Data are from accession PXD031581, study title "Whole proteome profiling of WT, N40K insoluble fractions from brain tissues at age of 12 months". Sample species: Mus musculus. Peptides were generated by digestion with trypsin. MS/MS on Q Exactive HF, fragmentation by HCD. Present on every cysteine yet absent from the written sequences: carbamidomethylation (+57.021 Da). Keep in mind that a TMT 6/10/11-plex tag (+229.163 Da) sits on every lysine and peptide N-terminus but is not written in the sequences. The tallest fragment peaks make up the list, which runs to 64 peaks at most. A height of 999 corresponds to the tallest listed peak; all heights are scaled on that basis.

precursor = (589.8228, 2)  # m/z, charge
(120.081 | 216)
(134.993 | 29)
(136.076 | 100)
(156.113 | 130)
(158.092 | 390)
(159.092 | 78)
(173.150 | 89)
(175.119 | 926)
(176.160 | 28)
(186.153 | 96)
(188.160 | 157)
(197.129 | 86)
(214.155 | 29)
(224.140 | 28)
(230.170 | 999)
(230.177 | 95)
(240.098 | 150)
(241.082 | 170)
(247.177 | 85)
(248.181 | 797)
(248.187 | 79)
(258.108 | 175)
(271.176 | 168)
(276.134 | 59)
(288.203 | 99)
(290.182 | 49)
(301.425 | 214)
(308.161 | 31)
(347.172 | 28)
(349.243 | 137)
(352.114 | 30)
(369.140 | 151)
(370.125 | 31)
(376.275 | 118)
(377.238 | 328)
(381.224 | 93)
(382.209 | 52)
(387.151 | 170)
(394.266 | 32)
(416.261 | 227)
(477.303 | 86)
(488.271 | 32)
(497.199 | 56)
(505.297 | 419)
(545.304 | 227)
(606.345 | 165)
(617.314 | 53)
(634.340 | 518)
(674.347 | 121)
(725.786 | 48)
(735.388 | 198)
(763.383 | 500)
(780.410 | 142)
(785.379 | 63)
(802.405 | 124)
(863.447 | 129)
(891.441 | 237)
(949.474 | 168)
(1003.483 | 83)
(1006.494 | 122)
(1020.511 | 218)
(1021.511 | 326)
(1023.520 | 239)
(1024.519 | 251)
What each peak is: [(175.119, "y1"), (288.203, "y2"), (416.261, "y3"), (545.304, "y4"), (674.347, "y5"), (802.405, "y6"), (377.238, "b1"), (505.297, "b2"), (634.340, "b3"), (763.383, "b4"), (891.441, "b5"), (158.092, "y1-NH3"), (271.176, "y2-NH3"), (785.379, "y6-NH3"), (488.271, "b2-NH3"), (617.314, "b3-NH3"), (349.243, "a1"), (477.303, "a2"), (606.345, "a3"), (735.388, "a4"), (863.447, "a5"), (240.098, "internal QE-H2O"), (258.108, "internal QE"), (369.140, "internal QEE-H2O"), (387.151, "internal QEE"), (120.081, "immonium F"), (230.170, "whole tag")]
Best match: FQEEQIR (leaning, 80%); FQEEQLR (doubtful, 20%)
These differ only by I and L, which have the same mass.